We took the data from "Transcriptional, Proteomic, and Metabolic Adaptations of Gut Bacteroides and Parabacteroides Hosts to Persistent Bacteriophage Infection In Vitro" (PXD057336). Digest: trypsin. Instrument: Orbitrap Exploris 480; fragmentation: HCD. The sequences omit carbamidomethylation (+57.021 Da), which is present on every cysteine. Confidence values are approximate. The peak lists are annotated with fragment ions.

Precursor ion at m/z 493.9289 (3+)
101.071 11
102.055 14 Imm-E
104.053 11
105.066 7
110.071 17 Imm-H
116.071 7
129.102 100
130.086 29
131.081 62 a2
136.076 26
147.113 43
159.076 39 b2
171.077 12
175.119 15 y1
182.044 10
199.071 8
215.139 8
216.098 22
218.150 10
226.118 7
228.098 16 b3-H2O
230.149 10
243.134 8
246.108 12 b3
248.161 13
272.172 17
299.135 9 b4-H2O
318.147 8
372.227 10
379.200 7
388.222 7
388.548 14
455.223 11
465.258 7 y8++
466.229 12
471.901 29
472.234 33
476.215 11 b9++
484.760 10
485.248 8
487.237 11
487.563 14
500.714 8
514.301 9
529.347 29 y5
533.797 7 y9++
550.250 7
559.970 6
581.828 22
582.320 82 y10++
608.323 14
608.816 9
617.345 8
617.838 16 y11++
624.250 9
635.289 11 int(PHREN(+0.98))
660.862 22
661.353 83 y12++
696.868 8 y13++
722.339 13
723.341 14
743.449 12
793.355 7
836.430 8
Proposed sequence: SASAPHREN(+0.98)LAAVR
ID confidence: 0.95
Modifications: deamidation on N9
Formula: C61H102N22O21
Monoisotopic mass: 1478.7590 Da
Bond coverage: 8 of 13
Residues whose order the peaks leave open: R7-N9, L10-V13